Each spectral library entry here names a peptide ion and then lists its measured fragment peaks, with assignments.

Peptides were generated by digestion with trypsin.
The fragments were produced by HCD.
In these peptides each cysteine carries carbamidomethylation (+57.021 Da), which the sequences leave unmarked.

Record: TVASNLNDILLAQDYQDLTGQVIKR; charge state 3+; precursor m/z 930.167
```
172.072, 4%
173.128, 25% [a2+]
175.119, 4% [y1+]
178.318, 11%
201.123, 13% [b2+]
213.087, 9%
257.161, 36%
272.160, 4% [b3+]
285.156, 13%
326.171, 27%
389.214, 4%
397.208, 4%
411.260, 9%
439.255, 16%
476.246, 7%
479.225, 4%
482.297, 5%
497.235, 5%
510.292, 20%
547.283, 9%
582.324, 8%
592.309, 4%
610.319, 16%
623.376, 13%
662.310, 13%
681.356, 4%
695.408, 8%
700.446, 4% [y6+]
723.403, 10%
773.343, 4%
786.439, 4%
788.404, 26%
790.369, 18%
794.440, 9%
801.494, 5% [y7+]
807.421, 4%
817.928, 5% [y14++]
874.470, 5% [y15++]
907.524, 5%
914.577, 5% [y8+]
953.431, 70%
987.553, 5% [y17++]
1029.604, 5% [y9+]
1045.068, 4% [y18++]
1066.515, 42%
1102.088, 9% [y19++]
1137.552, 100%
1157.662, 4% [y10+]
1158.640, 3% [y20++]
1216.152, 5%
1250.635, 39%
1259.168, 6% [y22++]
1277.658, 5%
1294.685, 10% [y23++]
1320.724, 6% [y11+]
1363.719, 10%
1390.741, 4%
1435.750, 7% [y12+]
1478.745, 8%
1557.788, 3%
1563.807, 6% [y13+]
1575.797, 87%
1634.845, 9% [y14+]
1747.930, 4% [y15+]
```
Confidence in the match: secure

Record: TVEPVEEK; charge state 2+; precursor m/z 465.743
```
101.071, 4%
102.055, 2% [imm. E]
128.107, 2%
129.102, 7% [y1-H2O+]
130.086, 2% [y1-NH3+]
131.081, 6%
147.113, 6% [y1+]
155.118, 2%
159.076, 9%
169.133, 2% [PV-CO internal]
173.128, 100% [a2+]
175.119, 3%
178.318, 8%
183.113, 2% [b2-H2O+]
185.165, 2%
187.071, 4%
197.128, 3% [PV internal]
201.123, 32% [b2+]
209.092, 2%
215.139, 5%
229.118, 6% [VE internal]
240.134, 2%
243.134, 6%
254.150, 11%
258.145, 5% [y2-H2O+]
259.092, 2% [EE internal]
276.155, 8% [y2+]
280.165, 5%
301.163, 3% [y5++]
303.214, 10%
308.160, 2% [VEP-H2O internal]
321.682, 4%
326.171, 4% [VEP internal]
329.187, 6%
330.166, 4% [b3+]
330.687, 2%
358.161, 2% [VEE internal]
387.187, 11% [y3-H2O+]
387.229, 15%
401.203, 2%
403.230, 4%
405.198, 10% [y3+]
418.241, 8%
421.740, 2%
430.745, 11%
437.203, 3%
455.213, 6% [EPVE internal]
457.258, 3%
489.278, 5%
504.266, 4% [y4+]
514.261, 3%
531.324, 31%
532.272, 9%
560.314, 5%
601.318, 35% [y5+]
642.356, 8%
645.356, 4%
657.367, 7%
660.366, 68%
712.350, 30% [y6-H2O+]
730.361, 24% [y6+]
773.450, 19%
829.429, 2% [y7+]
860.482, 7%
```
Confidence in the match: secure

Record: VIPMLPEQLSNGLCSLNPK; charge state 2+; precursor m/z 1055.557
```
172.972, 3%
173.083, 2%
178.320, 17%
185.164, 7% [a2+]
201.105, 13% [PM-CO internal]
213.159, 6% [b2+]
227.102, 2% [PE internal]
229.100, 49% [PM internal]
244.092, 2%
244.165, 16% [y2+]
310.212, 6% [b3+]
314.189, 4%
342.184, 42% [IPM internal]
355.161, 9% [PEQ internal]
358.208, 9% [y3+]
413.258, 5% [a4+]
441.253, 20% [b4+]
455.268, 2% [IPML internal]
468.245, 6% [LPEQ internal]
480.260, 3%
526.341, 3% [a5+]
554.336, 7% [b5+]
555.276, 3% [PEQLS internal]
558.324, 4% [y5+]
696.335, 6% [PMLPEQ internal]
718.354, 8% [y6+]
770.379, 3% [y14-NH3++]
770.879, 3% [y14-NH3++ iso1]
778.889, 27% [y14++]
809.421, 5%
831.438, 3% [y7+]
835.431, 10% [y15++]
859.397, 2%
860.399, 2%
888.459, 9% [y8+]
930.432, 2%
940.967, 3% [y17-NH3++]
949.477, 23% [y17++]
1002.499, 9% [y9+]
1038.584, 2%
1080.028, 4%
1089.532, 26% [y10+]
1199.568, 3%
1202.616, 14% [y11+]
1203.543, 3%
1204.550, 3%
1273.579, 3%
1274.584, 7%
1296.595, 3%
1313.620, 7%
1330.675, 8% [y12+]
1387.666, 3%
1388.669, 4%
1459.712, 4% [y13+]
1516.712, 2%
1517.710, 3%
1538.758, 3% [y14-H2O+]
1539.745, 7% [y14-NH3+]
1556.768, 100% [y14+]
1588.745, 2%
1654.787, 4%
1669.852, 8% [y15+]
1689.799, 2%
1897.945, 5% [y17+]
```
Confidence in the match: secure